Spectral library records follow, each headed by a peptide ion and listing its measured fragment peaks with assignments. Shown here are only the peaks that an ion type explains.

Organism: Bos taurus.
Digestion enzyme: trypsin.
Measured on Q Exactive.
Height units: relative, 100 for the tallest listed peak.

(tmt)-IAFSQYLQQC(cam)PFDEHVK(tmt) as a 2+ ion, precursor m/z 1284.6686
101.071/3.1 Imm-Q
110.072/16.3 Imm-H
120.081/6.2 Imm-F
136.076/4.1 Imm-Y
216.098/2.8 int. SQ
230.170/100.0 intact tag
267.108/3.3 int. EH
315.259/19.5 a(1)
343.254/30.2 b(1)
360.155/4.5 int. PFD
376.275/45.1 y(1)
414.291/30.7 b(2)
475.344/21.0 y(2)
489.198/3.4 int. PFDE
533.364/5.8 a(3)
561.360/17.1 b(3)
612.402/19.4 y(3)
648.392/12.7 b(4)
723.435/5.6 y(4)-H2O
741.445/25.3 y(4)
748.455/6.4 a(5)
758.445/5.1 b(5)-H2O
776.450/21.0 b(5)
856.472/5.8 y(5)
911.519/6.6 a(6)
939.512/20.4 b(6)
1052.597/14.0 b(7)
1100.595/19.8 y(7)
1180.659/11.0 b(8)
1260.622/8.7 y(8)
1275.667/2.5 parent-H2O++
1290.712/3.8 b(9)-H2O
1308.713/7.4 b(9)
1371.650/3.9 y(9)-NH3
1440.746/2.4 a(10)
1468.750/4.9 b(10)
1499.707/4.3 y(10)-NH3
1516.744/2.9 y(10)
1629.834/2.8 y(11)
Match confidence: almost certain, 99%

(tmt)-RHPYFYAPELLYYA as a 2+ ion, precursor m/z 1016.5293
110.072/23.2 Imm-H
120.081/21.5 Imm-F
136.076/100.0 Imm-Y
169.097/5.2 int. AP
199.108/10.2 int. PE-CO
227.102/28.9 int. PE
230.170/51.0 intact tag
253.118/13.8 y(2)
340.187/18.3 int. PEL
386.271/13.0 b(1)
506.304/6.2 b(2)-NH3
523.331/6.5 b(2)
582.811/30.9 b(7)++
631.335/9.1 b(8)++
695.859/80.8 b(9)++
752.400/51.7 b(10)++
808.943/32.9 b(11)++
890.475/7.3 b(12)++
930.513/5.6 b(5)
1065.580/5.8 a(6)
1093.581/6.6 b(6)
1136.620/12.5 a(7)
1147.587/5.0 b(7)-NH3
1164.618/14.2 b(7)
1362.714/5.9 a(9)
1390.715/11.2 b(9)
1503.791/4.9 b(10)
Match confidence: almost certain, 99%

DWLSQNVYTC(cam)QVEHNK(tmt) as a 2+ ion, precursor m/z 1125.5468
101.071/10.1 Imm-Q
110.072/6.9 Imm-H
136.076/8.9 Imm-Y
159.092/12.7 Imm-W
186.124/8.2 int. NV-CO
198.088/4.8 int. SQ-H2O
201.124/7.7 int. LS
214.118/7.9 int. NV
216.098/22.2 int. SQ
230.170/73.6 intact tag
243.110/9.3 int. QN
262.086/4.6 int. TC(cam)
274.118/58.0 a(2)
284.103/17.3 b(2)-H2O
289.096/6.2 int. C(cam)Q
302.114/100.0 b(2)
330.141/18.1 int. SQN
342.178/6.6 int. QNV
376.276/44.6 y(1)
415.198/24.2 b(3)
429.211/10.2 int. SQNV
484.219/6.2 b(4)-H2O
490.319/44.0 y(2)
502.230/6.7 b(4)
627.379/49.3 y(3)
704.350/7.1 y(9)++
727.304/5.4 b(6)-NH3
744.333/6.4 b(6)
756.421/38.3 y(4)
826.374/4.7 b(7)-NH3
843.402/9.8 b(7)
855.490/17.0 y(5)
966.518/8.1 y(6)-NH3
974.993/4.5 y(14)++
983.547/7.1 y(6)
1143.579/17.7 y(7)
1244.626/29.0 y(8)
1407.692/34.4 y(9)
1620.800/6.6 y(11)
Match confidence: almost certain, 99%

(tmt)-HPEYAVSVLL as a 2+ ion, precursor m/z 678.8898
102.056/6.2 Imm-E
110.072/83.4 Imm-H
136.076/43.7 Imm-Y
159.113/10.2 int. VS-CO
169.097/10.3 int. VS-H2O
187.108/14.3 int. VS
199.108/13.2 int. PE-CO
227.103/21.5 int. PE
230.170/70.8 intact tag
245.186/20.0 y(2)
339.235/11.9 a(1)
367.229/78.6 b(1)
390.166/10.7 int. PEY
414.216/100.0 b(5)++
461.204/6.4 int. PEYA
463.751/9.5 b(6)++
498.262/80.9 b(7)-H2O++
507.267/10.6 b(7)++
593.325/34.1 b(3)
756.388/22.3 b(4)
799.427/5.7 a(5)
827.425/38.8 b(5)
926.493/11.5 b(6)
995.516/28.0 b(7)-H2O
1013.525/13.0 b(7)
Match confidence: almost certain, 99%